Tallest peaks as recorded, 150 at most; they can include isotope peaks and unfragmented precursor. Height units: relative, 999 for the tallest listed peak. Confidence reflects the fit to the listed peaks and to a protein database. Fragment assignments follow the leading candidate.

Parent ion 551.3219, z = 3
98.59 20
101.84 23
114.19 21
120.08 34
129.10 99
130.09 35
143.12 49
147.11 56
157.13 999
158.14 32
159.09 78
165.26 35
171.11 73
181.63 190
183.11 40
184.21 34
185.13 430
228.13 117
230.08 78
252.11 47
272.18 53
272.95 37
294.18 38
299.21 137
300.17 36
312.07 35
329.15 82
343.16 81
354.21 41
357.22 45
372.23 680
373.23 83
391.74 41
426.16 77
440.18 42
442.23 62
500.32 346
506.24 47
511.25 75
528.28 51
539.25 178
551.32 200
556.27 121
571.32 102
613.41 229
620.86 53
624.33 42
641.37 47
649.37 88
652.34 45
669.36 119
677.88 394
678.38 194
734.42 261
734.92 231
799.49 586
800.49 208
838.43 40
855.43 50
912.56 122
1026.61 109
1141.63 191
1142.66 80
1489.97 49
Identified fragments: y1 (147.11), y4 (372.23), y5 (500.32), y6 (613.41), y7 (799.49), y8 (912.56), y9 (1026.61), y10 (1141.63), y10 2+ (571.32), y11 2+ (620.86), y12 2+ (649.37), y13 2+ (677.88), y14 2+ (734.42), b2 (185.13), y1-H2O (129.10), y1-NH3 (130.09), y4-H2O (354.21), y7-NH3 2+ (391.74), y13-NH3 2+ (669.36), a2 (157.13), parent 3+ (551.32), internal-LG-CO (143.12), internal-LG (171.11), internal-NI (228.13), internal-DN (230.08), internal-IW-CO (272.18), internal-IW (300.17), internal-VDN (329.15), internal-DNI (343.16), internal-VDNI (442.23), immonium W (159.09), a2 isotope (158.14), y4 isotope (373.23), y13 2+ isotope (678.38), y14 2+ isotope (734.92), y7 isotope (800.49)
Top hit: AILGGVDNIWIKPGAK - 0.99
Modified residues: none
Intensity explained: 80%
Backbone bonds with an ion: 12 of 15
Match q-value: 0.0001
Measured neutral mass: 1650.944 Da
Cleavage: one end was not made by the enzyme

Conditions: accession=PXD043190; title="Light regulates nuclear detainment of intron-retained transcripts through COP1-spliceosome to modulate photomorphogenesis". Organism(s): Arabidopsis thaliana. Experimental condition: genotype: DCS3 overexpression (HA tag); treatment: immunoprecipitation bait DCS3 (HA tag). Digestion of the proteins employed trypsin. Which instrument and fragmentation? Orbitrap Fusion and HCD.